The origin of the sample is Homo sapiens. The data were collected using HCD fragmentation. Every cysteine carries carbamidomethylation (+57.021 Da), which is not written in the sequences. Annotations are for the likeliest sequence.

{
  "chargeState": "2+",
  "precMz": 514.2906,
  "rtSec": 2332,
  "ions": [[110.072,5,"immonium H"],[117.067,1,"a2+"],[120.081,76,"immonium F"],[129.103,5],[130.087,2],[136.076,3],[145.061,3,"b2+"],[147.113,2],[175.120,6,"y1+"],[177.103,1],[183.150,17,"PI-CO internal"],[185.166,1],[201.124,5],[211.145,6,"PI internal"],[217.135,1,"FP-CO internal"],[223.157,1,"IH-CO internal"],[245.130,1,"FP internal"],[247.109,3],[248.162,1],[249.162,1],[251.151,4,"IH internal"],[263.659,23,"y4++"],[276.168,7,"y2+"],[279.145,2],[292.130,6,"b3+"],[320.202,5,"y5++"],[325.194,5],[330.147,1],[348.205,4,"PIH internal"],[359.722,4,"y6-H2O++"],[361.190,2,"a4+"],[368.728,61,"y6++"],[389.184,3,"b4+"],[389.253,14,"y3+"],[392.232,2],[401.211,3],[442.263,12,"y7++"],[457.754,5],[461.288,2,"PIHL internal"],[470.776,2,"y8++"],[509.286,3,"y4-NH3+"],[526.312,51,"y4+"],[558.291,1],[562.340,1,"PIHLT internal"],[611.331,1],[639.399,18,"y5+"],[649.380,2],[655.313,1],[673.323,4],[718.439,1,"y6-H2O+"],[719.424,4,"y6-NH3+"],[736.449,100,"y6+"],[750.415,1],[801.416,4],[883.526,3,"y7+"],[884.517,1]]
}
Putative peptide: SGFPIHLTR - confident
Mods: none | Formula: C47H74N14O12 | Theoretical neutral mass: 1026.5611 Da | Matched intensity: 89% | Backbone bonds with an ion: 8 of 8 | Organism: Homo sapiens | Neutral mass: 1026.567 Da